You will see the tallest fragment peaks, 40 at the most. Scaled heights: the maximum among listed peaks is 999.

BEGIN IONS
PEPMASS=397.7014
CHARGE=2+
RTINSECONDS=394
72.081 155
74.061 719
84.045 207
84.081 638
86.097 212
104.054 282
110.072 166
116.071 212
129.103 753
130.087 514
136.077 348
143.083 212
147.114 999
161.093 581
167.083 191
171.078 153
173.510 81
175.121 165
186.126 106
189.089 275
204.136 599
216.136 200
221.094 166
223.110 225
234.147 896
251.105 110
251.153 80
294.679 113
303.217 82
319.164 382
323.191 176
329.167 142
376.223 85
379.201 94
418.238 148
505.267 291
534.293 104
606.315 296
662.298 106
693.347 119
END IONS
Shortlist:
* TSTSVDGK	0.99
Modified residues: none
Calculated mass: 793.3818 Da
Share of listed intensity explained: 59%
Bonds covered: 7 of 7
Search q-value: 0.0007
Source protein: Histone H2B.2 (HTB2, P02294)
Location: 24-31
Residues the ladder does not order: none
Explained peaks: 72.08 [imm V] | 74.06 [a1] | 84.08 [imm K-NH3] | 129.10 [y1-H2O] | 130.09 [y1-NH3] | 147.11 [y1] | 161.09 [a2] | 171.08 [b2-H2O] | 186.13 [y2-H2O] | 189.09 [b2] | 204.14 [y2] | 319.16 [y3] | 418.24 [y4] | 505.27 [y5] | 606.32 [y6] | 693.35 [y7]

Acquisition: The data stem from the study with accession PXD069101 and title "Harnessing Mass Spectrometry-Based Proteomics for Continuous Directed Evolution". Taxonomy: Saccharomyces cerevisiae. Recorded for this sample: method: nano C18 LC, Orbitrap Fusion DDA, label-free. The digestion used trypsin. Fragmentation | HCD.